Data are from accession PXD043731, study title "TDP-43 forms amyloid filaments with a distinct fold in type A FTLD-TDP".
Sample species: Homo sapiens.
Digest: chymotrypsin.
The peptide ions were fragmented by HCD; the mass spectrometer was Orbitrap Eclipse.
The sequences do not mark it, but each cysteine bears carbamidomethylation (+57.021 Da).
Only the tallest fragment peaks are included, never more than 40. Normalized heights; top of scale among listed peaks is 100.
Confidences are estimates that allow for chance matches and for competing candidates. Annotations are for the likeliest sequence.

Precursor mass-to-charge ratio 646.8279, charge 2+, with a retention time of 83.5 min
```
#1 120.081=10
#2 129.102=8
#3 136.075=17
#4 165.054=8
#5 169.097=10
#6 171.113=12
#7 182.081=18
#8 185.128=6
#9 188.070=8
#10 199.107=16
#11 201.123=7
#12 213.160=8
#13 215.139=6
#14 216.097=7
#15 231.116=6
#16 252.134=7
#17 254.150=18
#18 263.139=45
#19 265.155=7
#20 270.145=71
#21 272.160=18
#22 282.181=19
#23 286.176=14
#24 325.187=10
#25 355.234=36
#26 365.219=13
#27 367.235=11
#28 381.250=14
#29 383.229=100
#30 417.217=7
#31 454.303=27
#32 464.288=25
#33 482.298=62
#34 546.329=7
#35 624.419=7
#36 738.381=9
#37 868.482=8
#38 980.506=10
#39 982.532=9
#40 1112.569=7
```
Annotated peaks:
imm(Y)	136.075
b2	171.113
y1	182.081
b6	624.419
b8	868.482
b9	982.532
Candidates, best first: {"GLARLIEDNEY": "90%"}
Monoisotopic mass: 1291.6408 Da | Precursor mass error: +0.3 ppm | Intensity explained: 10% | Neutral mass: 1291.641 Da | Order not shown by the fragments: G1-L2, A3-I6, E7-D8